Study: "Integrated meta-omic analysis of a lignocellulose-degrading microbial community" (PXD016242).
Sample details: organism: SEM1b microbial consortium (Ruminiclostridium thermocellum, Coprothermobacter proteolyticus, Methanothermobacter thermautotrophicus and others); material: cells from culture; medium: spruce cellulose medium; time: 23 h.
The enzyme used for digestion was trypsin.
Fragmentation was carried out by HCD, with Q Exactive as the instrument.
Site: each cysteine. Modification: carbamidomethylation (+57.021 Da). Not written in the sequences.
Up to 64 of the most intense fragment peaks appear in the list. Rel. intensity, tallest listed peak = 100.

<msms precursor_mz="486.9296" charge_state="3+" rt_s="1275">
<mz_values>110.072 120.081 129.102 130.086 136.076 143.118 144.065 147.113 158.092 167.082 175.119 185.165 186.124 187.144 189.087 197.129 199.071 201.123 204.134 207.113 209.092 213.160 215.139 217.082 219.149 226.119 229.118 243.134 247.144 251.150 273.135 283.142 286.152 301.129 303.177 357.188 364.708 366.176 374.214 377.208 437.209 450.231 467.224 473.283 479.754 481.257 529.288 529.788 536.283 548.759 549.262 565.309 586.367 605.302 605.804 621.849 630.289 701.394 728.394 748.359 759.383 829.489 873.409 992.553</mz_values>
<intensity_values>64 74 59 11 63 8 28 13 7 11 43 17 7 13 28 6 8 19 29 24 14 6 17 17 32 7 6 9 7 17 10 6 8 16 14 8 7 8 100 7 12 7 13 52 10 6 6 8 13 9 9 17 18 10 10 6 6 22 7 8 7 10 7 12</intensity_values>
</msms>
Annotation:
* 110.072 = imm. H
* 136.076 = imm. Y
* 158.092 = y1-NH3
* 175.119 = y1
* 185.165 = internal LV-CO
* 187.144 = internal TL-CO
* 189.087 = a2
* 197.129 = internal TL-H2O
* 199.071 = b2-H2O
* 201.123 = internal DL-CO
* 213.160 = internal LV
* 215.139 = internal TL
* 217.082 = b2
* 229.118 = internal DL
* 251.150 = internal LH
* 273.135 = internal HY-CO
* 286.152 = y2-NH3
* 301.129 = internal HY
* 303.177 = y2
* 357.188 = y3-NH3
* 374.214 = y3
* 377.208 = y9+++
* 437.209 = b7++
* 467.224 = b4
* 473.283 = y4
* 481.257 = p-NH3+++
* 565.309 = y9++
* 586.367 = y5
* 621.849 = y10++
* 630.289 = b5
* 701.394 = y6
* 829.489 = y7
* 873.409 = b7
* 992.553 = y8
Candidate: DTLHYKDLVAQR
Chance of being right: 99%
Other possibilities: -
Formula: C64H103N19O20 | Calculated mass: 1457.7627 Da | Intensity explained: 60% | Bond coverage: 10 of 11 | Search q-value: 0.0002